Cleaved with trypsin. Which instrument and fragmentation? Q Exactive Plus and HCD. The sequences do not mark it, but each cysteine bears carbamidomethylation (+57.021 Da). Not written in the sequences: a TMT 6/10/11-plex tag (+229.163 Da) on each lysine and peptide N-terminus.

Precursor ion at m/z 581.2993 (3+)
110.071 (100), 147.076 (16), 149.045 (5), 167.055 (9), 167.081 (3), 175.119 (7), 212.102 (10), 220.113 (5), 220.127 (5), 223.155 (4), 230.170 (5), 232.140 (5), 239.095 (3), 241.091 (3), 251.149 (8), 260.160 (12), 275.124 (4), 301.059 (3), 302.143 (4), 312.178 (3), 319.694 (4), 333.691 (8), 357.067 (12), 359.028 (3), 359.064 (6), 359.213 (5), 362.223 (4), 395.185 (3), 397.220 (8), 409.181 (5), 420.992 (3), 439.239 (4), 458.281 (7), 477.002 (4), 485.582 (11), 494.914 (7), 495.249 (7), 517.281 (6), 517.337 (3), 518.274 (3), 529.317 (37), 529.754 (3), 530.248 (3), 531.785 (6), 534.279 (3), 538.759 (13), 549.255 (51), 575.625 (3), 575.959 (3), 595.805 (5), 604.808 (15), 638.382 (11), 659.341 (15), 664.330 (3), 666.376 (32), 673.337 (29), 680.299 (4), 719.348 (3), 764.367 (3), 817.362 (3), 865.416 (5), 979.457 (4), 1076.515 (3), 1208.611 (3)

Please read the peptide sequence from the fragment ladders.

In neutral form, the 3+ precursor at m/z 581.2993 has a mass of 1740.876 Da.

The y series goes from the C-terminus, and its starting value is water plus a proton (19.018):
y1 147.076: +128.058 = Q
y2 260.160: +113.084 = L/I
y3 397.220: +137.060 = H
y4 534.279: +137.059 = H
y6 764.367: +230.088 = a gap, perhaps E + T
y7 865.416: +101.049 = T
y8 979.457: +114.041 = N
y9 1076.515: +97.058 = P
Delta mass, final y ion to intact peptide (MH+): 665.37 = an unresolved gap

Reading the b ions from the N-terminus, with a proton (1.007) as the start:
b1 359.213: +358.206 = E with the terminal +229.16
b2 458.281: +99.068 = V
b3 529.317: +71.036 = A
b4 666.376: +137.059 = H
b 1208.611: +542.235 = an unresolved gap

Sequence with mass gaps: EVAHPNT[230.088]HHLQ. L = Leu or Ile.

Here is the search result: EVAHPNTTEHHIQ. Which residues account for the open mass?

230.088 = TE (calculated 230.090)
Its calculated mass is 1740.875 Da, and the precursor gives 1740.876.

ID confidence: very strong, 99%
Fragment matches: 110.07 immonium H, 147.08 y1, 212.10 int PN, 223.16 int HI-CO, 230.17 cleaved tag, 251.15 int HI, 260.16 y2, 275.12 int HH, 333.69 b4++, 359.21 b1, 397.22 y3, 439.24 b6++, 458.28 b2, 529.32 b3, 529.75 y9-H2O++, 530.25 y9-NH3++, 534.28 y4, 538.76 y9++, 575.63 parent-NH3+++, 575.96 parent-NH3+++ isotope, 595.81 b9-H2O++, 604.81 b9++, 638.38 a4, 664.33 b10-H2O++, 666.38 b4, 673.34 b10++, 680.30 int PNTTEH, 764.37 y6, 865.42 y7, 979.46 y8, 1076.52 y9, 1208.61 b9